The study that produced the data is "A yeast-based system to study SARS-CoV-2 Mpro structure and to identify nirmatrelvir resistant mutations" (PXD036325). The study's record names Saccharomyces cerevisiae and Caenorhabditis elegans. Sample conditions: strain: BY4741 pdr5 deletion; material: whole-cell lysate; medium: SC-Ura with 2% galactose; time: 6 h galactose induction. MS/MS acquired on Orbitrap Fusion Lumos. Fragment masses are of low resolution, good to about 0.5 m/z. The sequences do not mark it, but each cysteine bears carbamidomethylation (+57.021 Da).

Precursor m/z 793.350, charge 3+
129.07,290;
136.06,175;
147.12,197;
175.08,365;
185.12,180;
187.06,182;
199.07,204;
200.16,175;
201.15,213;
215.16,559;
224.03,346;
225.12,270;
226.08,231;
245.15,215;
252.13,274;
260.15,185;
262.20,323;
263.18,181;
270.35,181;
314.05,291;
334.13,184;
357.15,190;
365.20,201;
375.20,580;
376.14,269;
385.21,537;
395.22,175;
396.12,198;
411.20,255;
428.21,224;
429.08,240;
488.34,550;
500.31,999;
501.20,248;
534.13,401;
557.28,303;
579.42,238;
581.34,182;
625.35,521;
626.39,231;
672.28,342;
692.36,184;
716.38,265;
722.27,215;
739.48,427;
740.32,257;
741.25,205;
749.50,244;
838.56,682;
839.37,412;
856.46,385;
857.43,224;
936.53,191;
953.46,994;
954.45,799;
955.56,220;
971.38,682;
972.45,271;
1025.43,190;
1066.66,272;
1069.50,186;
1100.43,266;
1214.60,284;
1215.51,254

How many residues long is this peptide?
A total of 20 residues.

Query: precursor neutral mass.
Neutral mass: 2377.028 Da; formula: (m/z − 1.00728) × 3.

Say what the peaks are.
a1 at 129.07; y1 at 175.08; y2-NH3 or y4^2+ at 245.15; b2-H2O at 252.13; y2 at 262.20; b2 or b5-H2O^2+ at 270.35; a3 or y3-H2O at 357.15; y3 at 375.20; b3 at 385.21; y4 at 488.34; b4 at 500.31; b4 13C at 501.20; b5 at 557.28; y5 at 625.35; y5 13C at 626.39; b6 at 672.28; y6 at 739.48; y6 13C at 740.32; y7 at 838.56; b8-H3PO4 at 856.46; b8-H3PO4 13C at 857.43; y8-NH3 at 936.53; y8 at 953.46; b9-H3PO4 at 971.38; b9-H3PO4 13C at 972.45; y9 at 1066.66; b9 at 1069.50; b10-H3PO4 at 1100.43

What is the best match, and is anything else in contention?
RLDDGDS(ph)DDENLDVNHIISR, 99%

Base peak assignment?
The identity of the m/z 500.31 peak is b4: the first 4 residues (RLDD), charge 1+.

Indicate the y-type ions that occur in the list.
y1, y2, y3, y4, y5, y6, y7, y8 and y9.

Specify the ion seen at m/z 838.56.
The identity of the m/z 838.56 peak is y7: the last 7 residues (VNHIISR), charge 1+.

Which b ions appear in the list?
b3, b4, b5, b6 and b9.